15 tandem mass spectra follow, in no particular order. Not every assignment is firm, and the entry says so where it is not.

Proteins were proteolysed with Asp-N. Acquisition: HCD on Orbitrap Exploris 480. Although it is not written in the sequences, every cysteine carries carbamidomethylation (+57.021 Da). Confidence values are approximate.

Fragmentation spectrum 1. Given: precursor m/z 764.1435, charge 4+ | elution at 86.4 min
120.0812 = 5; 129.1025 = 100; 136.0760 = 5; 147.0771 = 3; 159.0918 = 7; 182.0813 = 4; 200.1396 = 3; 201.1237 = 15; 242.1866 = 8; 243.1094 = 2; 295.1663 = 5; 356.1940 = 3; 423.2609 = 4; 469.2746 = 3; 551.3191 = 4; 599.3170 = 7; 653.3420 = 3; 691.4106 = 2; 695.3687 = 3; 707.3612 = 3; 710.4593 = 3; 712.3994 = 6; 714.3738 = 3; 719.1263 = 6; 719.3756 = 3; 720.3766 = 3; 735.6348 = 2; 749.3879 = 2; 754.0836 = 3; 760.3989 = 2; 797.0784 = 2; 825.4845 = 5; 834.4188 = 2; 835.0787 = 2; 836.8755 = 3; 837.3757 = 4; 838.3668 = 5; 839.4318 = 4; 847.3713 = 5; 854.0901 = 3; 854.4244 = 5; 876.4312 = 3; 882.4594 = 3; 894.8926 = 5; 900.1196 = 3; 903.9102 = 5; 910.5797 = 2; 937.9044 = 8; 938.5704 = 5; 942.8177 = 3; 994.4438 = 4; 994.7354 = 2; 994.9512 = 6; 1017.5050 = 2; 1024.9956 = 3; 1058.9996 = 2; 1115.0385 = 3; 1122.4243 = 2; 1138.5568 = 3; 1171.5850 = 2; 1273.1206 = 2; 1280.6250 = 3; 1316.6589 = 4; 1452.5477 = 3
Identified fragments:
imm. Y 136.08
y1 182.08
a2 201.12
y2 295.17
NQI internal 356.19
y3 423.26
NQII internal 469.27
y5 551.32
b5 599.32
b12++ 691.41
b6-NH3 695.37
b6 712.40
b7 825.48
b22+++ 835.08
y15++ 836.88
y15++ M+1 837.38
b23+++ 854.09
b23+++ M+1 854.42
a8 910.58
y17++ 937.90
b8 938.57
y18++ 994.44
y18++ M+1 994.95
y20++ 1115.04
y21++ 1171.59
b23++ 1280.63
Ranking:
- DLKNQIILKLSN(deam)GARCSMNTEDGAKLY [probable]
Error: +4.2 ppm | Intensity explained: 34% | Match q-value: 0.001 | Order not fixed by the main ion series: D1-Q5, S11-N12, G13-D22

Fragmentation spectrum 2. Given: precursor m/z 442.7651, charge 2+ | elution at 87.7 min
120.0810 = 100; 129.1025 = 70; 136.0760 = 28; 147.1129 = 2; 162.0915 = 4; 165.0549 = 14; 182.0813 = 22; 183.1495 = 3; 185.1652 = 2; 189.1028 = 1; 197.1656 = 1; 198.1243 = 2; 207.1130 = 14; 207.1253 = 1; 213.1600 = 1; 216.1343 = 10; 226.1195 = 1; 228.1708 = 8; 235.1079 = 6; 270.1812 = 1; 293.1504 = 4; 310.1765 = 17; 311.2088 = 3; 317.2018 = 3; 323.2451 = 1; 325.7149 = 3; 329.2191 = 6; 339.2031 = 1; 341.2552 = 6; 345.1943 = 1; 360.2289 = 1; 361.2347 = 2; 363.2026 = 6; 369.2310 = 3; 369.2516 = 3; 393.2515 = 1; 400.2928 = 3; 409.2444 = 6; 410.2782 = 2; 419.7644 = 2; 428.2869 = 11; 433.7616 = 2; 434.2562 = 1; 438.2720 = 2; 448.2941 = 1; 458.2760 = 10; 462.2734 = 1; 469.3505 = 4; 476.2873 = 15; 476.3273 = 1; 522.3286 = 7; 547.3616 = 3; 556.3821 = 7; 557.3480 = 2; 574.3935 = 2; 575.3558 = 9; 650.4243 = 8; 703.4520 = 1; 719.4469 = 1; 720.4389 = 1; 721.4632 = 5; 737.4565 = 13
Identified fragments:
imm. F 120.08
imm. Y 136.08
y1 182.08
LV-CO internal 185.17
SK-H2O internal 198.12
a2 207.11
LV internal 213.16
SK internal 216.13
VK internal 228.17
b2 235.11
y2-NH3 293.15
y2 310.18
SKL-H2O internal 311.21
y5-NH3++ 317.20
y5++ 325.71
SKL internal 329.22
KLV internal 341.26
b3-H2O 345.19
y6-H2O++ 360.23
b3 363.20
y6++ 369.23
y3 409.24
SKLV internal 428.29
precursor-H2O++ 433.76
precursor-NH3++ 434.26
a4 448.29
b4-H2O 458.28
KLVK internal 469.35
b4 476.29
y4 522.33
a5 547.36
b5-H2O 557.35
b5 575.36
y5 650.42
b6 703.45
y6-H2O 719.45
y6 737.46
Ranking:
- FSKLVKY [secure]
Error: -1.2 ppm | Intensity explained: 72% | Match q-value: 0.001 | Cleavage: one end was not made by the enzyme | Order not fixed by the main ion series: none

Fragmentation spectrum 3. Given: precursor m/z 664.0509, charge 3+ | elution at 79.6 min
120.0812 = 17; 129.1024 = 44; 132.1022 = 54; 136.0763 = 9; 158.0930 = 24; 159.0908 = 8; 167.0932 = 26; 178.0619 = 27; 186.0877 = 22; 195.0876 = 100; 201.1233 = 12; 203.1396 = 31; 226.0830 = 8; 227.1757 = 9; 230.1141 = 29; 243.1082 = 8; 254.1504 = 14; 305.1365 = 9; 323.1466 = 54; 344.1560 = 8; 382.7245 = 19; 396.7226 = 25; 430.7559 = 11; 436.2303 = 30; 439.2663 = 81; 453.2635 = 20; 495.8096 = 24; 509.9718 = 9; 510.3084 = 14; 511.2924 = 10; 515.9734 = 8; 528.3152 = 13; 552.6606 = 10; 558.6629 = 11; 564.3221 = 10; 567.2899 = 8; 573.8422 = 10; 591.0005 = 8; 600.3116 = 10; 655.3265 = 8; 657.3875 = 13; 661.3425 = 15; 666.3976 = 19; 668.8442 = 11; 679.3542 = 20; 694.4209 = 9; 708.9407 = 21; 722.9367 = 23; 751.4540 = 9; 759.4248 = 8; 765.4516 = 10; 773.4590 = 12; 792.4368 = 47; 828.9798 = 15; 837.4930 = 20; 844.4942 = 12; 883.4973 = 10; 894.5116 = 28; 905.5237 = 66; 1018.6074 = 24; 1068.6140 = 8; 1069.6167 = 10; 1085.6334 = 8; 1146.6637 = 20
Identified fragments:
y1 132.10
NA-CO internal 158.09
a2 167.09
NA internal 186.09
b2 195.09
y2 203.14
LI internal 227.18
TQ internal 230.11
QN internal 243.11
b3-H2O 305.14
b3 323.15
TQN internal 344.16
b7++ 396.72
b4 436.23
b8++ 453.26
b5 564.32
b10++ 573.84
b12-H2O++ 657.39
b6-H2O 661.34
b12++ 666.40
b6 679.35
b13++ 722.94
b14++ 773.46
b7 792.44
b15-NH3++ 828.98
b15++ 837.49
y8 844.49
b16++ 894.51
b8 905.52
b9 1018.61
y10-NH3 1068.61
y10-NH3 M+1 1069.62
y10 1085.63
b10 1146.66
Ranking:
- GHQLKDLILQKGITQNAL [secure]
Error: -3.1 ppm | Intensity explained: 64% | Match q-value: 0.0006 | Cleavage: one end was not made by the enzyme | Order not fixed by the main ion series: G1-H2, K11-G12

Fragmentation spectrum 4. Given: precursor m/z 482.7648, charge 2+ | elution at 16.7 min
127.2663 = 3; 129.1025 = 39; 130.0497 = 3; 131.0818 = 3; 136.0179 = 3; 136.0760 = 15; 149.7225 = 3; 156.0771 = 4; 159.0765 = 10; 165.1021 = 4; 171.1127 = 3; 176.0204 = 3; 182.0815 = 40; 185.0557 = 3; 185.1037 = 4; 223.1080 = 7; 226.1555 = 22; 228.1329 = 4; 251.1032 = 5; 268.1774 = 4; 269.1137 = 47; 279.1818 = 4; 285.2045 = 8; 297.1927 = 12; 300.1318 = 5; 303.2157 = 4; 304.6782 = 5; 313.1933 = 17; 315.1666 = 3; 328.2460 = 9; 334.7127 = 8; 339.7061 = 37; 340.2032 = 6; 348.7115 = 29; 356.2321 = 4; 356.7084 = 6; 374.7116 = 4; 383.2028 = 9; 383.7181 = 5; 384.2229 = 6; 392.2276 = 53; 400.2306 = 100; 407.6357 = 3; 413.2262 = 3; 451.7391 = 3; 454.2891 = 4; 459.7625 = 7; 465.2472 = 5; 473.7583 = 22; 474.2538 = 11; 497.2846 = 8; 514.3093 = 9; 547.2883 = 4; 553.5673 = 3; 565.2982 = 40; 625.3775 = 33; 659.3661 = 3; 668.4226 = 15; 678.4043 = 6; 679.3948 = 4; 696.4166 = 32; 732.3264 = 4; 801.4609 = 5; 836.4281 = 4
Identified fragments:
AS-CO internal 131.08
imm. Y 136.08
AS internal 159.08
y1 182.08
PK internal 226.16
y2-H2O 251.10
b2-NH3 268.18
y2 269.11
b2 285.20
PKA internal 297.19
b5-NH3++ 304.68
b5++ 313.19
b6-H2O++ 339.71
b6++ 348.71
b3-NH3 383.20
b7-NH3++ 383.72
PKAS internal 384.22
b7++ 392.23
b3 400.23
precursor-H2O++ 473.76
precursor-NH3++ 474.25
b4 497.28
y5-H2O 547.29
y5 565.30
b5 625.38
a6 668.42
b6-H2O 678.40
b6-NH3 679.39
b6 696.42
y7 836.43
Ranking:
- KRDPKASY [secure]
Error: +1.3 ppm | Intensity explained: 76% | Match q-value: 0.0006 | Cleavage: one end was not made by the enzyme | Order not fixed by the main ion series: none

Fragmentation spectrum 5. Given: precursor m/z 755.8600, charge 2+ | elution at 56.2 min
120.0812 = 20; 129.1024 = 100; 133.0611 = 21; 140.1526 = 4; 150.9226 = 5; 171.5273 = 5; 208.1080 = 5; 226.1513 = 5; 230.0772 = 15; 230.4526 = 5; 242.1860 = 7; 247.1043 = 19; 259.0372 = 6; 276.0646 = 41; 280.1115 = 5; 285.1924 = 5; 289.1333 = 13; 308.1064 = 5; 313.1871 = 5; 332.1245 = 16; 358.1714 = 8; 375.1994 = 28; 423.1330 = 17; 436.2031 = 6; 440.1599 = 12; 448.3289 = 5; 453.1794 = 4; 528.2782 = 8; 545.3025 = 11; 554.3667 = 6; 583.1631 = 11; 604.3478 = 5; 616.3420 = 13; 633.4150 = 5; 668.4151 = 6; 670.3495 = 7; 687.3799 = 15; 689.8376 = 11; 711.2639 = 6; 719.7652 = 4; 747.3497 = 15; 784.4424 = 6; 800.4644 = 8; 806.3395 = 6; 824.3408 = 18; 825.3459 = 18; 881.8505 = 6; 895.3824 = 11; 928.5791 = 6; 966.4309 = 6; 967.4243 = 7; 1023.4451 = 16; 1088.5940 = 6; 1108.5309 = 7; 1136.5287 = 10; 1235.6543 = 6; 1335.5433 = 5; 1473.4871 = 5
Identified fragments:
imm. F 120.08
y1 133.06
y2-NH3 230.08
KI internal 242.19
y2 247.10
b2 276.06
CF-CO internal 280.11
CK internal 289.13
CF internal 308.11
IAAG internal 313.19
y3-NH3 358.17
y3 375.20
b3 423.13
FCK internal 436.20
y5-NH3 528.28
y5 545.30
b4 583.16
y6 616.34
y7-NH3 670.35
y7 687.38
b12++ 689.84
b5 711.26
precursor-NH3++ 747.35
y8 800.46
b6-H2O 806.34
b6 824.34
b6 M+1 825.35
b7 895.38
b8 966.43
b9 1023.45
y10 1088.59
a10 1108.53
b10 1136.53
y11 1235.65
Ranking:
- DCFCKIAAGIKNN [secure]
Error: -0.9 ppm | Intensity explained: 64% | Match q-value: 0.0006 | Cleavage: one end was not made by the enzyme | Order not fixed by the main ion series: D1-C2

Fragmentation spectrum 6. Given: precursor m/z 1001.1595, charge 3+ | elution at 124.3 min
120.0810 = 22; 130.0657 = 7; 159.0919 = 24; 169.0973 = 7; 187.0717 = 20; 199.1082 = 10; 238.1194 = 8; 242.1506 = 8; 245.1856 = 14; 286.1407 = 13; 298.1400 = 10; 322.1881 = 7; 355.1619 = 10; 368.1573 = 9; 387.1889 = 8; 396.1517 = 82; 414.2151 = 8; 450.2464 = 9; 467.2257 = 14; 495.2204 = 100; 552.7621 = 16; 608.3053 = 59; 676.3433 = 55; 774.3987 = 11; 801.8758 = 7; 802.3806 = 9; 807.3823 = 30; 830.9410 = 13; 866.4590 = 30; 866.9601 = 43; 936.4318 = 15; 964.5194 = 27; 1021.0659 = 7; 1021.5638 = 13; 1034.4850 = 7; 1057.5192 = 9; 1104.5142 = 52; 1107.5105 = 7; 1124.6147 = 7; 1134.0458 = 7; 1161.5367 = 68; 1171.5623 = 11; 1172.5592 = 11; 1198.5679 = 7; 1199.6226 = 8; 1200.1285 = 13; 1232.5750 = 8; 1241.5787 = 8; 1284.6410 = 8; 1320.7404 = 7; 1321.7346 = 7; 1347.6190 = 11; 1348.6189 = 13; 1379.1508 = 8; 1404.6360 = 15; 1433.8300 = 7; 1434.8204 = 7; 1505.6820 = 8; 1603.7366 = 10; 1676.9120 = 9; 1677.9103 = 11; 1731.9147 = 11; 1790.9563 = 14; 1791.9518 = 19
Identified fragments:
imm. F 120.08
b2 187.07
y2 245.19
b3 286.14
b4 387.19
y9 1057.52
y10 1171.56
y10 M+1 1172.56
b23-H2O++ 1232.58
b23++ 1241.58
y11 1284.64
b25++ 1379.15
Ranking:
- DAVTETNTKVDSVQTQLNGLEESFQLL + a sodium ion in place of a proton (+21.982 Da) (site open) [uncertain]

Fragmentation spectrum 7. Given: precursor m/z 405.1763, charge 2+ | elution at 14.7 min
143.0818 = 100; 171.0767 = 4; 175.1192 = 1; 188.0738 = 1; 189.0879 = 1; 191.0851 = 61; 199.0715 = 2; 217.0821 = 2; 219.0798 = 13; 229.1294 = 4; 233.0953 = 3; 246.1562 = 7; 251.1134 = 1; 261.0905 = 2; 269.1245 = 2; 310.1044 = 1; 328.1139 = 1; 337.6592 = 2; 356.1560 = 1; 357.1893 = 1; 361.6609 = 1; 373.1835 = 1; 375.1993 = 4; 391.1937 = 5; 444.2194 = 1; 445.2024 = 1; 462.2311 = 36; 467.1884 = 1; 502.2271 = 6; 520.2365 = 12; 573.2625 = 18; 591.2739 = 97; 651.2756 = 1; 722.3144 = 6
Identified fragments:
ES-CO internal 189.09
a2 191.09
ES-H2O internal 199.07
ES internal 217.08
b2 219.08
y2-NH3 229.13
ME-CO internal 233.10
y2 246.16
ME internal 261.09
y3-H2O 357.19
y6++ 361.66
SER internal 373.18
y3 375.20
y4-H2O 444.22
y4-NH3 445.20
y4 462.23
ESER internal 502.23
y5-H2O 573.26
y5 591.27
y6 722.31
Ranking:
- SMESERA [secure]
Error: -0.6 ppm | Intensity explained: 67% | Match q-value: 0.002 | Cleavage: one end was not made by the enzyme | Order not fixed by the main ion series: R6-A7

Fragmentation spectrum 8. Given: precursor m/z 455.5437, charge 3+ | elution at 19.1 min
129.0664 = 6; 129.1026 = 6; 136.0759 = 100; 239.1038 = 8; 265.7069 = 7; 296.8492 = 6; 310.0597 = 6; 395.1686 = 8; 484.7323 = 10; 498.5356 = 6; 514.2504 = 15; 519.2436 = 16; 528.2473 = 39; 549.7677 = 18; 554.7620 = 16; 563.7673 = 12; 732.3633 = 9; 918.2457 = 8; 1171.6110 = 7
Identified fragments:
b2 129.07
imm. Y 136.08
y2 239.10
b4 395.17
b10++ 484.73
b11-H2O++ 519.24
b11++ 528.25
b12-H2O++ 554.76
b12++ 563.77
Ranking:
- AGEHSVSGRSSAYG [probable]
Error: -1.7 ppm | Intensity explained: 71% | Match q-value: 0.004 | Cleavage: one end was not made by the enzyme | Order not fixed by the main ion series: A1-G2, E3-H4, S5-S10, Y13-G14

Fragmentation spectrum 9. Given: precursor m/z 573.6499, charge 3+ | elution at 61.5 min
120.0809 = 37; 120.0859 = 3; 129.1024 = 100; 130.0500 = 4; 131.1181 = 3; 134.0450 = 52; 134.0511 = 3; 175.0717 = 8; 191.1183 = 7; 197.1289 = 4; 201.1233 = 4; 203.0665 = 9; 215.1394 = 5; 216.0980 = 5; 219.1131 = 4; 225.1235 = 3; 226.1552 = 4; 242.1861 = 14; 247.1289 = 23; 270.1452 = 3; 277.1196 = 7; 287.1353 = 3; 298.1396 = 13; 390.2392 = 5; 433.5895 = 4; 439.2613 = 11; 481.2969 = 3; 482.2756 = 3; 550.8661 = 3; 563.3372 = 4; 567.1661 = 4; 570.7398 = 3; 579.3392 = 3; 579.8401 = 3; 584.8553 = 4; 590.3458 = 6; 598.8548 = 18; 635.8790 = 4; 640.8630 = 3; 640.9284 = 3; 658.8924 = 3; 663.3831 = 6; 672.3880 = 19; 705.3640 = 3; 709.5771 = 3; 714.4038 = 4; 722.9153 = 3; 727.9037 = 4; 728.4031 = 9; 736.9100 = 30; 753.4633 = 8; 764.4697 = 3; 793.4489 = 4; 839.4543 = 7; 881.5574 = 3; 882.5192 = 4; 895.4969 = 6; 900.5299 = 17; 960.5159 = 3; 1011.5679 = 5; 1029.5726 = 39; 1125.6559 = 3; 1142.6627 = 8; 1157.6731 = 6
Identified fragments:
imm. F 120.08
y1 134.05
a2 175.07
AF-CO internal 191.12
SL internal 201.12
b2 203.07
SQ internal 216.10
AF internal 219.11
KP internal 226.16
LK internal 242.19
y2 247.13
FE internal 277.12
SQA internal 287.14
b3-H2O 298.14
b10++ 563.34
b11-NH3++ 590.35
b11++ 598.85
b12-H2O++ 663.38
b12++ 672.39
b13-H2O++ 727.90
b13-NH3++ 728.40
b13++ 736.91
b7-H2O 764.47
b14++ 793.45
b10 1125.66
Ranking:
- DSLKPKLKSQAFELD [probable]
Error: +1.6 ppm | Intensity explained: 49% | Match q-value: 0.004 | Cleavage: one end was not made by the enzyme | Order not fixed by the main ion series: D1-S2, L3-Q10

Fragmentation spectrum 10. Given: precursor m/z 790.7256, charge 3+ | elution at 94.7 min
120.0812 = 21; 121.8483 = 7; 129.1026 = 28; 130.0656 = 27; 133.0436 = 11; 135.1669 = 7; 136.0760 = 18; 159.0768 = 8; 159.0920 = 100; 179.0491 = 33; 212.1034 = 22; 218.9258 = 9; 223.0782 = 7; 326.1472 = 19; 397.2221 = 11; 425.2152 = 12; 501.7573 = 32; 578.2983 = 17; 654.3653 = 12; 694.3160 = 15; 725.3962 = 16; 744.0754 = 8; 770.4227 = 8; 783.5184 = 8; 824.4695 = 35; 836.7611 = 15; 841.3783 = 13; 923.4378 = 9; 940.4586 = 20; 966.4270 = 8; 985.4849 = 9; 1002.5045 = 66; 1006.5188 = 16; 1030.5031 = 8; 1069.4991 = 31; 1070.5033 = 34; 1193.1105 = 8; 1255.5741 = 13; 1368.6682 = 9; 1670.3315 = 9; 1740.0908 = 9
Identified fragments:
imm. F 120.08
imm. C(cam) 133.04
imm. Y 136.08
imm. W 159.09
y1 179.05
PN internal 212.10
PNN internal 326.15
WIP internal 397.22
PNNV internal 425.22
y9++ 501.76
y5 578.30
b6 694.32
b7 841.38
b8-NH3 923.44
b8 940.46
y9-NH3 985.48
y9 1002.50
b9 1069.50
b9 M+1 1070.50
b10 1255.57
b11 1368.67
Ranking:
- NKNSSYFVEWIPNNVKTAVC [probable]
Error: +3.2 ppm | Intensity explained: 67% | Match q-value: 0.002 | Cleavage: one end was not made by the enzyme | Order not fixed by the main ion series: N1-Y6, P12-V15, K16-V19

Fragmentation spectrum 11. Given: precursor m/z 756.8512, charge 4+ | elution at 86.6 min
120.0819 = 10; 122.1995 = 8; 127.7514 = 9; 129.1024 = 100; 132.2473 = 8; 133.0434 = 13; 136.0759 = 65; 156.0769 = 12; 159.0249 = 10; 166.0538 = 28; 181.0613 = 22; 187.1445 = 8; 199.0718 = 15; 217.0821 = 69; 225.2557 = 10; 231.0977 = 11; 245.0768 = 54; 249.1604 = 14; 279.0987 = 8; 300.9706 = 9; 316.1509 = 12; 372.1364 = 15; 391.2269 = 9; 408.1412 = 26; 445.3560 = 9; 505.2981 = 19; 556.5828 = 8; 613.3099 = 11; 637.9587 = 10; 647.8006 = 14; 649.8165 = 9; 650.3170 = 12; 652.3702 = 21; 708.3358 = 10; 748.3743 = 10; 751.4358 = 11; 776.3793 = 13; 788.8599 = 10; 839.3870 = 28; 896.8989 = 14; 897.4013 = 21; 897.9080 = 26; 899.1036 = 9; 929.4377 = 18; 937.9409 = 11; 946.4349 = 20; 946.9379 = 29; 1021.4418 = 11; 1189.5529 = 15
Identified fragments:
imm. F 120.08
imm. C(cam) 133.04
imm. Y 136.08
a2 217.08
y2-H2O 231.10
b2 245.08
YN(deam) internal 279.10
VDT internal 316.15
PNC internal 372.14
b3 408.14
y4 505.30
y10++ 649.82
y10++ M+1 650.32
y5 652.37
y6 751.44
y12++ 788.86
y13++ 839.39
y14++ 896.90
y14++ M+1 897.40
y14++ M+2 897.91
y15++ 946.43
y15++ M+1 946.94
Ranking:
- DEYIKPNCIVDTYN(deam)CCNLVFKKET [favoured]
- DEYIKPNCIVDTYNCCN(deam)LVFKKET [outside chance]
Same sequence; the site is what is uncertain.

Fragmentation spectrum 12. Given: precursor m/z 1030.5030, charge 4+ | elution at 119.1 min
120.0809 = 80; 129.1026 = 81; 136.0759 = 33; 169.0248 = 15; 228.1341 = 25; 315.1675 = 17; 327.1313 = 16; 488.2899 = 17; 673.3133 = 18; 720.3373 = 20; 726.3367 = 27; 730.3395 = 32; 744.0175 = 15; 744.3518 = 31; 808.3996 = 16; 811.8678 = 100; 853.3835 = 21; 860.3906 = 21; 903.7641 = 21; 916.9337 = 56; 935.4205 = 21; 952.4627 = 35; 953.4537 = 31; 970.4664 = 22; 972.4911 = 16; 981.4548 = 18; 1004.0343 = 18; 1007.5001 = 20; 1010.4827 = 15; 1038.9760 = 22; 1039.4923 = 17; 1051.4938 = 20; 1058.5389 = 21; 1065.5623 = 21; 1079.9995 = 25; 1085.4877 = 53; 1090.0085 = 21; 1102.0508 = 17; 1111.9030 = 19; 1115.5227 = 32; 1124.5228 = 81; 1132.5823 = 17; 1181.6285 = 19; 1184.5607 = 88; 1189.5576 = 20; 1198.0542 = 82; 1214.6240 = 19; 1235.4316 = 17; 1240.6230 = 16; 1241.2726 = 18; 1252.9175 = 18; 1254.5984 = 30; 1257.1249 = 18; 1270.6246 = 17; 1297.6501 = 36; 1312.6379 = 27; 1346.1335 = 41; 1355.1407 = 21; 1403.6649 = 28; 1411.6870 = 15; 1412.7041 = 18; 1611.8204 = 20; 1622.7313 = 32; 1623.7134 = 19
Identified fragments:
imm. F 120.08
imm. Y 136.08
IN internal 228.13
INS internal 315.17
b11++ 673.31
b18+++ 726.34
b12++ 730.34
b13++ 811.87
b14++ 860.39
b23+++ 903.76
b15++ 916.93
y8-H2O 952.46
y8-NH3 953.45
y8 970.47
b16++ 981.45
b9-H2O 1051.49
b18-H2O++ 1080.00
y9 1085.49
b19-H2O++ 1115.52
b19++ 1124.52
y10 1184.56
b20-NH3++ 1189.56
b20++ 1198.05
y22-NH3++ 1240.62
b21++ 1254.60
y11 1297.65
b23-H2O++ 1346.13
b23++ 1355.14
b24++ 1411.69
y14 1611.82
b13 1622.73
Ranking:
- DMLIERHSSFENYPIENTAFINSLIVN(deam)GFKYNQVD [probable]
Error: +2.4 ppm | Intensity explained: 62% | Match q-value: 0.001 | Order not fixed by the main ion series: D1-E11, N17-T18, N22-S23, G28-D35

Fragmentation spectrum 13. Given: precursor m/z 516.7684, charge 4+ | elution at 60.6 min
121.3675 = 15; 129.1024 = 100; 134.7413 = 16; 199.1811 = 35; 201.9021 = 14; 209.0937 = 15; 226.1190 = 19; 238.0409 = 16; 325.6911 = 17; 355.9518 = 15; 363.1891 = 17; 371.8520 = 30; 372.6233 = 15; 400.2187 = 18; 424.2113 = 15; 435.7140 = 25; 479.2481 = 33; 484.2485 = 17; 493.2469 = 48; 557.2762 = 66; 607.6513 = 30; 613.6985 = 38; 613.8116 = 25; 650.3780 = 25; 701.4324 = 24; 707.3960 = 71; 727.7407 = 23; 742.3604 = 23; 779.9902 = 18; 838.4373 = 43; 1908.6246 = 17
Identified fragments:
b2-H2O 226.12
y5++ 325.69
b9+++ 371.85
b8++ 493.25
b9++ 557.28
y15+++ 607.65
y5 650.38
y6 707.40
y7 838.44
Ranking:
- DKADRVYHQLMGHRPQL [probable]
Error: -1.8 ppm | Intensity explained: 39% | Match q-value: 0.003 | Cleavage: one end was not made by the enzyme | Order not fixed by the main ion series: D1-K2, A3-H8, H13-L17

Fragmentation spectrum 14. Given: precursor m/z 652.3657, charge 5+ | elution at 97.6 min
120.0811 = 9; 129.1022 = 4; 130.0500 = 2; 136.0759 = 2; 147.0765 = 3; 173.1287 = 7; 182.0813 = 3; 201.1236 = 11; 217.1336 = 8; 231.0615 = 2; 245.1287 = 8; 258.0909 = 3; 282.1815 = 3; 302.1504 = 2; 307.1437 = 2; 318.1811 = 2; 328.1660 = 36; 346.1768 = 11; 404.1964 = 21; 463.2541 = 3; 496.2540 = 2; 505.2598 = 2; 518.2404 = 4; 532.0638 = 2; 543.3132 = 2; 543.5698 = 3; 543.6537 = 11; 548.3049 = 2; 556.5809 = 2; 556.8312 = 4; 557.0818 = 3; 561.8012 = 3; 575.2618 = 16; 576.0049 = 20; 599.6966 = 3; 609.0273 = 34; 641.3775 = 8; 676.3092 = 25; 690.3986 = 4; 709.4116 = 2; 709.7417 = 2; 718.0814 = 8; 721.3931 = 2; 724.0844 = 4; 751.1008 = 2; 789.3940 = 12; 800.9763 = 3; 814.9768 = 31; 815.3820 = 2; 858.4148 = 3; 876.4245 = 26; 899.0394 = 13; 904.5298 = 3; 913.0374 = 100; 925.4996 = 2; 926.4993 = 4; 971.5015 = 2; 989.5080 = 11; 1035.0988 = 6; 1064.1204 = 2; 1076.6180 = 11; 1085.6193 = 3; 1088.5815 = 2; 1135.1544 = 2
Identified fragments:
imm. F 120.08
y1-H2O 129.10
TV-CO internal 173.13
TV internal 201.12
PF-CO internal 217.13
PF internal 245.13
PC internal 258.09
y2 307.14
PFT-H2O internal 328.17
PFT internal 346.18
y3 404.20
y4 518.24
b15+++ 543.65
b10-H2O++ 556.83
y5 575.26
b16+++ 576.00
b17+++ 609.03
b18+++ 641.38
y6 676.31
b19+++ 690.40
b20+++ 724.08
y7 789.39
b15++ 814.98
y8-H2O 858.41
y8 876.42
b17-NH3++ 904.53
b17++ 913.04
y9-H2O 971.50
y9 989.51
b19++ 1035.10
b20-H2O++ 1076.62
b20++ 1085.62
y10 1088.58
b21++ 1135.15
Ranking:
- DSSKRKLTLTRLASAPVPFTVLSLTGNPCK [probable]
Error: -1.4 ppm | Intensity explained: 84% | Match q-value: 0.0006 | Cleavage: one end was not made by the enzyme | Order not fixed by the main ion series: D1-A15, C29-K30

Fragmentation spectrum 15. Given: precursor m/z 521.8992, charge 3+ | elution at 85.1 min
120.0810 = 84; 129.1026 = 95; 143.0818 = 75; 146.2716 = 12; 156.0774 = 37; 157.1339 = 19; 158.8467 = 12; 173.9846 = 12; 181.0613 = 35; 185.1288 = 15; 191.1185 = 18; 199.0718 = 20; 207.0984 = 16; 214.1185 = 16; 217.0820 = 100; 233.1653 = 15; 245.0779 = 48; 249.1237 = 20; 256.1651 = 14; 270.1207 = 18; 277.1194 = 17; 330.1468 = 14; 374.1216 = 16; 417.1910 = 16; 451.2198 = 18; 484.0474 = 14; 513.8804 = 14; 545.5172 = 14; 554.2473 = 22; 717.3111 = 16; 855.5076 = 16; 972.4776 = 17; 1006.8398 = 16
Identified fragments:
imm. F 120.08
AA internal 143.08
y1 156.08
AL-CO internal 157.13
AL internal 185.13
AAA internal 214.12
a2 217.08
b2 245.08
EF-CO internal 249.12
AAL internal 256.17
y2 270.12
EF internal 277.12
b3 374.12
y3 417.19
y7++ 451.22
y4 554.25
y5 717.31
y8 972.48
Ranking:
- DEEFAAALYHFNH [secure]
Error: -2.1 ppm | Intensity explained: 64% | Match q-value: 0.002 | Cleavage: one end was not made by the enzyme | Order not fixed by the main ion series: D1-E2, F4-A5, A7-L8